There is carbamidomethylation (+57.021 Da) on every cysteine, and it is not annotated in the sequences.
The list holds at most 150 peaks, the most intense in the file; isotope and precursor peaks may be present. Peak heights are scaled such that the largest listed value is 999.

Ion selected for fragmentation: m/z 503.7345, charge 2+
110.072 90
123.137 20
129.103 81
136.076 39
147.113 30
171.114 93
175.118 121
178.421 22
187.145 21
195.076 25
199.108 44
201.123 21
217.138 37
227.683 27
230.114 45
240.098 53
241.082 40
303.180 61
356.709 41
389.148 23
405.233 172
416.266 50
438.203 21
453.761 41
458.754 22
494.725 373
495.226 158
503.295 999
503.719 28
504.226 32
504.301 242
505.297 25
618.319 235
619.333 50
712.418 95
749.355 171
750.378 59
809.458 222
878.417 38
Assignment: QEMDSLQR, confident, 99%
Theoretical neutral mass: 1005.4549 Da; Bond coverage: 6 of 7; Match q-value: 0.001; Measured neutral mass: 1005.454 Da
What each peak is: 175.118 -> y1, 201.123 -> internal-SL, 230.114 -> a2, 240.098 -> b2-H2O, 241.082 -> b2-NH3, 303.180 -> y2, 389.148 -> b3, 416.266 -> y3, 494.725 -> precursor-H2O(2+), 495.226 -> precursor-H2O(2+) M+1, 618.319 -> y5, 749.355 -> y6, 878.417 -> y7

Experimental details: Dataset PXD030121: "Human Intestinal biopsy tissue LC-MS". The biological source of the sample is Homo sapiens. Proteomic analysis of colon biopsy tissue from ulcerative colitis patients, comparing responders and non-responders to infliximab, and severe versus mild disease without infliximab history. The aim is to identify candidate drug targets and predictors of non-response to infliximab. The sample: material: colon biopsy tissue; clinical group: severe ulcerative colitis; treatment: none (no infliximab history). Protease for the digest: trypsin. Instrument = Orbitrap Exploris 480; fragmentation = HCD.